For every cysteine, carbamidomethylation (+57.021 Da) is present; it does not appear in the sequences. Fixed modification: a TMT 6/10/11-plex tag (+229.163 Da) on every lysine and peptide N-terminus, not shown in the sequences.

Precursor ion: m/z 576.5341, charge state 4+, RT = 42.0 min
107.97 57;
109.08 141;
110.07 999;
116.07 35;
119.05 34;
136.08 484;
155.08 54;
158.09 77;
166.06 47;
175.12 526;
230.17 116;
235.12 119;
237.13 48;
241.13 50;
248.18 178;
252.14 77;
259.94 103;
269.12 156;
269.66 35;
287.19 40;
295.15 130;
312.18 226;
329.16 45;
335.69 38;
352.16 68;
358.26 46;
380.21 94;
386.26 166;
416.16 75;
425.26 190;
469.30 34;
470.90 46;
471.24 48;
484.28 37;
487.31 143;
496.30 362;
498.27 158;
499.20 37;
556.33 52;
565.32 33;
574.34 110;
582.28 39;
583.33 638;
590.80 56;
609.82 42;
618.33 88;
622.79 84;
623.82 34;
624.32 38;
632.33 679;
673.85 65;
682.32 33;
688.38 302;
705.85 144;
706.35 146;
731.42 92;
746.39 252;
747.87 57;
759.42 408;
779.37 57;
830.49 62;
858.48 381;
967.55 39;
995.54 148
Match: GVTSNAVHPGNM(ox)M(ox)YSAIHR - confident
Calculated monoisotopic mass: 2302.1150 Da | Intensity explained: 83% | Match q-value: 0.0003 | Protein's organism: Mus musculus | Neutral mass: 2302.107 Da | Residues the ladder does not order: P9-N11
Labelled peaks: 175.12 -> y1 +R, 312.18 -> y2 +H, 425.26 -> y3 +I, 496.30 -> y4 +A, 583.33 -> y5 +S, 746.39 -> y6 +Y, 287.19 -> b1 +G, 386.26 -> b2 +V, 487.31 -> b3 +T, 574.34 -> b4 +S, 688.38 -> b5 +N, 759.42 -> b6 +A, 858.48 -> b7 +V, 995.54 -> b8 +H, 498.27 -> b8^2, 632.33 -> b11^2 +PGN, 705.85 -> b12^2 +M(ox), 779.37 -> b13^2 +M(ox), 158.09 -> y1-17, 295.15 -> y2-17, 565.32 -> y5-18, 469.30 -> b3-18, 556.33 -> b4-18, 623.82 -> b11-17^2, 358.26 -> a2, 731.42 -> a6, 830.49 -> a7, 967.55 -> a8, 155.08 -> internal PG, 235.12 -> internal HP, 237.13 -> internal VH, 269.12 -> internal PGN, 416.16 -> internal PGNM(ox), 110.07 -> imm. H, 136.08 -> imm. Y, 230.17 -> intact tag, 624.32 -> b11-17^2 isotope, 706.35 -> b12^2 isotope

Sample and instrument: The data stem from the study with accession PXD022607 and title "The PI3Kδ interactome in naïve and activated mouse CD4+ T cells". In terms of species, the sample is from Mus musculus. Sample details: material: CD4+ T cell blasts; extract: streptavidin affinity purification; mixed: p110δ-AviTag vs control pull-down, unstimulated vs TCR-stimulated. The proteins were cleaved with trypsin. Acquisition details: instrument Q Exactive Plus, fragmentation HCD.